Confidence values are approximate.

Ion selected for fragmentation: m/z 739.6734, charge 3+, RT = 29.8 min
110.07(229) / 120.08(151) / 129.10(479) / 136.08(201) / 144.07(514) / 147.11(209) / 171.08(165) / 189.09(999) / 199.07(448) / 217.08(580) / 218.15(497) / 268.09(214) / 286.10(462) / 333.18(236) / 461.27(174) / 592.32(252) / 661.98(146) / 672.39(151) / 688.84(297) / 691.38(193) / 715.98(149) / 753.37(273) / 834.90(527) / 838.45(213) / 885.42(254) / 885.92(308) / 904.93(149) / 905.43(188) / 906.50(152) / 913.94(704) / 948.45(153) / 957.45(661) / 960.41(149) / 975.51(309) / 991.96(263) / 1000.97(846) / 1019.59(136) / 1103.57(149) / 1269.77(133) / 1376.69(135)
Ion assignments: 147.11 (y1 +K); 218.15 (y2 +A); 333.18 (y3 +D); 461.27 (y4 +K); 592.32 (y5 +M); 691.38 (y6 +V); 838.45 (y7 +F); 975.51 (y8 +H); 1103.57 (y9 +Q); 1376.69 (y11 +SW); 688.84 (y11(2+)); 753.37 (y12(2+) +E); 834.90 (y13(2+) +Y); 885.42 (y14(2+) +T); 913.94 (y15(2+) +G); 957.45 (y16(2+) +S); 1000.97 (y17(2+) +S); 217.08 (b2 +DT); 129.10 (y1-H2O); 904.93 (y15-H2O(2+)); 905.43 (y15-NH3(2+)); 948.45 (y16-H2O(2+)); 991.96 (y17-H2O(2+)); 199.07 (b2-H2O); 286.10 (b3-H2O); 189.09 (a2); 110.07 (immonium H); 120.08 (immonium F); 136.08 (immonium Y); 885.92 (y14(2+)+i)
Interpretation: DTSSGTYESWQHFVMKDAK
Chance of being right: 99%
Competing matches: none found
Elemental formula: C97H141N25O33S
Monoisotopic mass: 2215.9844 Da
Precursor mass error: +6.3 ppm
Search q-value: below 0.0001
Protein: Phosphate-binding protein (pstS, Q728X5)
Protein positions: 152-170
Protein's organism: Nitratidesulfovibrio vulgaris

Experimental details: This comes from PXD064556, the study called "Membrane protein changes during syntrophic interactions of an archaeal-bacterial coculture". Species in the dataset: Nitratidesulfovibrio vulgaris str. Hildenborough and Methanococcus maripaludis S2. Conditions of this sample: material: whole cells; medium: CCMA medium, anaerobic, 37 °C; time: stationary phase. Proteins were digested with trypsin. Acquired on Orbitrap Exploris 480 with HCD.